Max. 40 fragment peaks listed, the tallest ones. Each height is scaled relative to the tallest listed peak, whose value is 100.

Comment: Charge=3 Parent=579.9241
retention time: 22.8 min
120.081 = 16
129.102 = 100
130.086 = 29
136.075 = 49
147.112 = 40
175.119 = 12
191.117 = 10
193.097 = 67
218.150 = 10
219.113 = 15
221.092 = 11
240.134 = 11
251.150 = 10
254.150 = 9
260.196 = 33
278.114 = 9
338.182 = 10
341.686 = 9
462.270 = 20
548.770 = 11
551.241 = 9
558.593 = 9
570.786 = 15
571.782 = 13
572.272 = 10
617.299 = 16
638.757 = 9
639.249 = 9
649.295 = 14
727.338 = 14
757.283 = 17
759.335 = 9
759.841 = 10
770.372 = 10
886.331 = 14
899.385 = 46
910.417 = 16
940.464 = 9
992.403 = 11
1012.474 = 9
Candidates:
1. GYGYHGYGHHM[+15.9949]PFAK [0.99]
Mods: oxidation on M11
Molecular formula: C81H104N22O20S
Precursor mass error: -0.8 ppm
Cleavages seen: 7 of 14
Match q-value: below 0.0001
Protein: Uncharacterized protein (A0A7M7IX93)
Protein positions: 187-201
Residues whose order the peaks leave open: G1-Y2, H5-H9, H10-M11, P12-F13
Marked peaks: 120.081: immonium F, 129.102: y1-H2O, 130.086: y1-NH3, 136.075: immonium Y, 147.112: y1, 191.117: internal FA-CO, 193.097: a2, 218.150: y2, 219.113: internal FA, 221.092: b2, 278.114: b3, 462.270: y4, 558.593: precursor-CH4SO^3+, 617.299: y11-CH4SO^2+, 638.757: b11^2+, 649.295: y11^2+, 727.338: y13-CH4SO^2+, 759.335: y13^2+, 759.841: y13^2+ 13C, 992.403: b9

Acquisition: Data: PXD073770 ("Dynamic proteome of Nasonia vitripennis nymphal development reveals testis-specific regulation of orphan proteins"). Species of origin: Nasonia vitripennis. Protease for the digest: trypsin. MS/MS acquired on Q Exactive HF.